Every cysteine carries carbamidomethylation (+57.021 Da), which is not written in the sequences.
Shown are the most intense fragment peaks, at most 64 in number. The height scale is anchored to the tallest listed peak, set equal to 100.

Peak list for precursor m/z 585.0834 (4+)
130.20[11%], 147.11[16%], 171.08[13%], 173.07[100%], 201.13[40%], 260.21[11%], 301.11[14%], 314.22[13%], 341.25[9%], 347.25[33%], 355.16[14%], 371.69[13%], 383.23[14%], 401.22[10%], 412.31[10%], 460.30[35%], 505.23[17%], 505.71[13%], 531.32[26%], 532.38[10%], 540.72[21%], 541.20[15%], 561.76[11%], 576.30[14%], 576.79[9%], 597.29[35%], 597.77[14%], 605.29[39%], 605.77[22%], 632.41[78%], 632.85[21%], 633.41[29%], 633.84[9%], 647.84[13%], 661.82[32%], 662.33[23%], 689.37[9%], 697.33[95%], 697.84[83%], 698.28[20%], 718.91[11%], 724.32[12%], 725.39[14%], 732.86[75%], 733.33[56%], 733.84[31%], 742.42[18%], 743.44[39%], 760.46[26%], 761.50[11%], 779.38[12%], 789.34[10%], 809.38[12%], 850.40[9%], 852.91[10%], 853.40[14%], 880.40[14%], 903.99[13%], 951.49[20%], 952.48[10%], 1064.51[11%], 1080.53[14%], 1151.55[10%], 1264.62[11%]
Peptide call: SLLSITGHRDELAALQTALSLK - very strong, 99%
Modifications: none | Monoisotopic mass: 2336.3064 Da | Mass error: -0.8 ppm | Backbone bonds with an ion: 16 of 21 | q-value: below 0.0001 | Protein match: Cofactor assembly of complex C subunit B (Tery_3914, Q10XS8) | Location: 153-174 | Observed mass: 2336.304 Da | Order not shown by the fragments: S1-L2, I5-H8, R9-D10
Fragment annotation:
  147.11 y(1)
  173.07 a(2)
  201.13 b(2)
  260.21 y(2)
  314.22 b(3)
  347.25 y(3)
  383.23 b(4)-H2O
  401.22 b(4)
  460.30 y(4)
  531.32 y(5)
  532.38 y(5)+i
  540.72 b(10)(2+)
  605.29 b(11)(2+)
  632.41 y(6)
  661.82 b(12)(2+)
  697.33 b(13)(2+)
  732.86 b(14)(2+)
  742.42 y(7)-H2O
  743.44 y(7)-NH3
  760.46 y(7)
  761.50 y(7)+i
  789.34 b(15)(2+)
  809.38 b(8)
  1080.53 b(10)

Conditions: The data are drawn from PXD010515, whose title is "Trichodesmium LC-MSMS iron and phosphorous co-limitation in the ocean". The biological material was derived from Trichodesmium erythraeum IMS101. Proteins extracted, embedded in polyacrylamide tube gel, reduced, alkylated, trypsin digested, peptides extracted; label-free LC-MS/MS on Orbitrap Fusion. The sample: strain: IMS101. Proteins were digested with trypsin. The instrument was Orbitrap Fusion. Fragment masses are of low resolution, good to about 0.5 m/z.